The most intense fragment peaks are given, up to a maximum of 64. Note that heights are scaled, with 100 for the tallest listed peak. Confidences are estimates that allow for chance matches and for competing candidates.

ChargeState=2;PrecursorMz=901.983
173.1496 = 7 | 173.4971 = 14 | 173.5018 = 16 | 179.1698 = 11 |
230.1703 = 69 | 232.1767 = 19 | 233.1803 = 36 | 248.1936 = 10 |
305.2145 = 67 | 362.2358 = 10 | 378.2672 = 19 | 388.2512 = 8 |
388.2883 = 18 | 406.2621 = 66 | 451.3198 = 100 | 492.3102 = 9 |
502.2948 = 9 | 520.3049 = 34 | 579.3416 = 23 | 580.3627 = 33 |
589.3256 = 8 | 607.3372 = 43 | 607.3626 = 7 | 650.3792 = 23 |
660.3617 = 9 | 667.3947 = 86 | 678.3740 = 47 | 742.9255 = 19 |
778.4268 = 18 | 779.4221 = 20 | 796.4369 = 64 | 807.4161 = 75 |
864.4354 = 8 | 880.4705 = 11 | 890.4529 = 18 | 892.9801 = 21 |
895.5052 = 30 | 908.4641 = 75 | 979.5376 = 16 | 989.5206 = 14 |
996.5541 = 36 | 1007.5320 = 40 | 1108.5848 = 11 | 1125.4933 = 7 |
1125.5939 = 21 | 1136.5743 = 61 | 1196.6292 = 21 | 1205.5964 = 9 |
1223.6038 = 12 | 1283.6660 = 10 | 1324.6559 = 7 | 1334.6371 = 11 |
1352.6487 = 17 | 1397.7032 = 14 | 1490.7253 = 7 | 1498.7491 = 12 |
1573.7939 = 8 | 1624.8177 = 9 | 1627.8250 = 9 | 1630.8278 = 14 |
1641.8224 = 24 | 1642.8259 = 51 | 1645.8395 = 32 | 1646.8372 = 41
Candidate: [TMTpro]-TNSAETVESEK[TMTpro] (prob. 0.99)
Modified residues: a TMTpro tag on the N-terminus and a TMTpro tag on K11; Elemental formula: C63[13C]14H129N15[15N]4O29; Monoisotopic mass: 1801.9555 Da; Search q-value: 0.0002; Taxon: Rattus norvegicus; Precursor neutral mass: 1801.951 Da; Order not shown by the fragments: none
Assignments:
173.1496 = 7 "n/a" | 173.4971 = 14 "n/a" | 173.5018 = 16 "n/a" | 179.1698 = 11 "n/a" |
230.1703 = 69 "n/a" | 232.1767 = 19 "n/a" | 233.1803 = 36 "n/a" | 248.1936 = 10 "n/a" |
305.2145 = 67 "cleaved tag" | 362.2358 = 10 "n/a" | 378.2672 = 19 "a1" | 388.2512 = 8 "n/a" |
388.2883 = 18 "n/a" | 406.2621 = 66 "b1" | 451.3198 = 100 "y1" | 492.3102 = 9 "a2" |
502.2948 = 9 "b2-H2O" | 520.3049 = 34 "b2" | 579.3416 = 23 "a3" | 580.3627 = 33 "y2" |
589.3256 = 8 "b3-H2O" | 607.3372 = 43 "b3" | 607.3626 = 7 "n/a" | 650.3792 = 23 "a4" |
660.3617 = 9 "b4-H2O" | 667.3947 = 86 "y3" | 678.3740 = 47 "b4" | 742.9255 = 19 "n/a" |
778.4268 = 18 "y4-H2O" | 779.4221 = 20 "a5" | 796.4369 = 64 "y4" | 807.4161 = 75 "b5" |
864.4354 = 8 "n/a" | 880.4705 = 11 "a6" | 890.4529 = 18 "b6-H2O" | 892.9801 = 21 "precursor-H2O^2" |
895.5052 = 30 "y5" | 908.4641 = 75 "b6" | 979.5376 = 16 "a7" | 989.5206 = 14 "b7-H2O" |
996.5541 = 36 "y6" | 1007.5320 = 40 "b7" | 1108.5848 = 11 "a8" | 1125.4933 = 7 "n/a" |
1125.5939 = 21 "y7" | 1136.5743 = 61 "b8" | 1196.6292 = 21 "y8" | 1205.5964 = 9 "b9-H2O" |
1223.6038 = 12 "b9" | 1283.6660 = 10 "y9" | 1324.6559 = 7 "a10" | 1334.6371 = 11 "b10-H2O" |
1352.6487 = 17 "b10" | 1397.7032 = 14 "y10" | 1490.7253 = 7 "n/a" | 1498.7491 = 12 "n/a" |
1573.7939 = 8 "n/a" | 1624.8177 = 9 "n/a" | 1627.8250 = 9 "n/a" | 1630.8278 = 14 "n/a" |
1641.8224 = 24 "n/a" | 1642.8259 = 51 "n/a" | 1645.8395 = 32 "n/a" | 1646.8372 = 41 "n/a"

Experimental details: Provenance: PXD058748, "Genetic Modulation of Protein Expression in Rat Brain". Sampled organism(s): Rattus norvegicus. Experimental condition: material: whole brain. The peptides result from digestion with trypsin. Data were collected with HCD fragmentation on Orbitrap Fusion.